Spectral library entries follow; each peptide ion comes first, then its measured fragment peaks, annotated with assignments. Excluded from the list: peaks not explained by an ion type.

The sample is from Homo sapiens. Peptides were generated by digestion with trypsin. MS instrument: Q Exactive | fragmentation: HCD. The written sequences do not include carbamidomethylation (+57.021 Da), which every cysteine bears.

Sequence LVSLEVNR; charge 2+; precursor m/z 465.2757
158.093 2 y1-NH3
173.129 10 int. SL-CO
175.119 8 y1
183.113 1 int. SL-H2O
185.165 62 a2
187.108 2 int. VS
201.124 6 int. SL
213.160 15 b2
243.135 1 int. LE
272.136 4 y2-NH3
282.181 3 b3-H2O
289.163 2 y2
300.193 3 b3
330.167 5 int. SLE
371.204 2 y3-NH3
388.231 10 y3
429.237 1 int. VSLE
499.262 2 y4-H2O
500.250 1 y4-NH3
517.274 16 y4
630.359 9 y5
699.378 2 y6-H2O
700.367 3 y6-NH3
717.391 100 y6
816.460 10 y7
Estimated probability: 99%